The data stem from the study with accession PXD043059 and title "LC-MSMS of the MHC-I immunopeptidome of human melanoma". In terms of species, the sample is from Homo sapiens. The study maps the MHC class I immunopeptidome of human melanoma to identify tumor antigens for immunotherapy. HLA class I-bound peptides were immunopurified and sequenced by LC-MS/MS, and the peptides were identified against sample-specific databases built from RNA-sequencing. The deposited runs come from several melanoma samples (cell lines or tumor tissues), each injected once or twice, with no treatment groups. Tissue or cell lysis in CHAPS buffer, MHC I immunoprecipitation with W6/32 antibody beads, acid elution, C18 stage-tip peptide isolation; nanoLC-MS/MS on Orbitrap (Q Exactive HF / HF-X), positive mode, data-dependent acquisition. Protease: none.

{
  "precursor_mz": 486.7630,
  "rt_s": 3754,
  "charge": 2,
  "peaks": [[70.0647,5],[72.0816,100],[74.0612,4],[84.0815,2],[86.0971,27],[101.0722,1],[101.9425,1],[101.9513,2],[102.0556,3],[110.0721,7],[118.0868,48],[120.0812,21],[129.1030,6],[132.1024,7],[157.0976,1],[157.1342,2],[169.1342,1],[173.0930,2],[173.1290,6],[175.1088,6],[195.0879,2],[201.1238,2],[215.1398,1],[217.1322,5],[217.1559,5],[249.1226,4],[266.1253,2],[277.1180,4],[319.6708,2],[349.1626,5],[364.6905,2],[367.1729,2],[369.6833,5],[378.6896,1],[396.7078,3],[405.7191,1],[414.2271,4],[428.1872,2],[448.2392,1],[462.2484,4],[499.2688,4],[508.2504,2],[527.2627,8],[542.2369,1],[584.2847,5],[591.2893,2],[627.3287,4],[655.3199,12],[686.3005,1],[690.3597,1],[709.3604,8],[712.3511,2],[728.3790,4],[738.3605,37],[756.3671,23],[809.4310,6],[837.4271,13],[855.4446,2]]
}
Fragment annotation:
118.0868 y1
217.1559 y2
277.1180 b2
527.2627 b4
584.2847 b5
655.3199 b6
756.3671 b7
378.6896 b7(2+)
855.4446 b8
738.3605 b7-18
369.6833 b7-18(2+)
837.4271 b8-18
249.1226 a2
499.2688 a4
627.3287 a6
728.3790 a7
173.0930 internal-AT
173.1290 internal-TV-28
195.0879 internal-HG
201.1238 internal-TV
266.1253 internal-HGA
367.1729 internal-HGAT
72.0816 imm(V)
74.0612 imm(T)
86.0971 imm(L/I)
102.0556 imm(E)
110.0721 imm(H)
120.0812 imm(F)
Match: FEIHGATVV - high
Mods: none
Error: +3.9 ppm
Share of listed intensity explained: 80%